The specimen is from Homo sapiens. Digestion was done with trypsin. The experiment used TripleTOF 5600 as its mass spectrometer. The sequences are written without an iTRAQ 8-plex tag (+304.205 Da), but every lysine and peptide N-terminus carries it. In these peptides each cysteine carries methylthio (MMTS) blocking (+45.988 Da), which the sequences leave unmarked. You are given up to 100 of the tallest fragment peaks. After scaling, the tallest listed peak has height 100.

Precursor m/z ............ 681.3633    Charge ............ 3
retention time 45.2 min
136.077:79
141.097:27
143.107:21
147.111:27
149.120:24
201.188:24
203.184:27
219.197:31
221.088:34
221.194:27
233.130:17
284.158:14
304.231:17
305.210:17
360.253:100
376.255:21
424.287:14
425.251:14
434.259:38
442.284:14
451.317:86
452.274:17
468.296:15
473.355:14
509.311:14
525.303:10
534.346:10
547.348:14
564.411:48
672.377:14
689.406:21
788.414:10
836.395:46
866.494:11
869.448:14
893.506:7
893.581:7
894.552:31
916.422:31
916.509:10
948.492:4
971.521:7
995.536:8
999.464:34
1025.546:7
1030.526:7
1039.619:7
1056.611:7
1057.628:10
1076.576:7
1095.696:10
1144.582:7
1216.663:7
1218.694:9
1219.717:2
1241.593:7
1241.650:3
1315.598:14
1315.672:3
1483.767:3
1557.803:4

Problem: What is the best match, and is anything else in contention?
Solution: FGYDEIDNGYLK (high)

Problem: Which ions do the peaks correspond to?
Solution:
* 136.077 = Imm-Y
* 305.210 = whole tag
* 424.287 = a1
* 451.317 = y1
* 452.274 = b1
* 509.311 = b2
* 564.411 = y2
* 672.377 = b3
* 916.422 = b5
* 995.536 = y6-H2O
* 1315.598 = b9